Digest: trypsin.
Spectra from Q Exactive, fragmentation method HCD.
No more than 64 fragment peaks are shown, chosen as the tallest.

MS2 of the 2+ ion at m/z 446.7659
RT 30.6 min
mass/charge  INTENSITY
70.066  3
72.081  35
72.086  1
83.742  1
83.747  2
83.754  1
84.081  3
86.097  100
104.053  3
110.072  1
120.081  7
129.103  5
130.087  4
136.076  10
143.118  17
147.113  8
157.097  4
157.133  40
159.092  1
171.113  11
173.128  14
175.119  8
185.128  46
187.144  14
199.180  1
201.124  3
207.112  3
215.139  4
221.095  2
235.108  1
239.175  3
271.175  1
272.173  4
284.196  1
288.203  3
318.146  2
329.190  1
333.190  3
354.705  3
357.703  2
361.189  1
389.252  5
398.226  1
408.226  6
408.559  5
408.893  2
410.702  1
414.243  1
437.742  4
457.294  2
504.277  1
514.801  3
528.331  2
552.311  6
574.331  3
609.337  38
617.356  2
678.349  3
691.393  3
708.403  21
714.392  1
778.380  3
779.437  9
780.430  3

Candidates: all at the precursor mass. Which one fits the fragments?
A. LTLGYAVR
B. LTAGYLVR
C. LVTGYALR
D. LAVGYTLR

Candidate D: LAVGYTLR. Matched b and y ions per candidate: 3 for A, 3 for B, 3 for C and 11 for D.

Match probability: 0.99
Fragment matches: y1 (175.119) | y2 (288.203) | y3 (389.252) | y4 (552.311) | y5 (609.337) | y6 (708.403) | y6++ (354.705) | y7 (779.437) | b2 (185.128) | b3 (284.196) | b5 (504.277) | y2-NH3 (271.175) | a2 (157.133) | int. VG-CO (129.103) | int. AV-CO (143.118) | int. VG (157.097) | int. AV (171.113) | int. TL-CO (187.144) | int. TL (215.139) | imm. V (72.081) | imm. L/I (86.097) | imm. Y (136.076)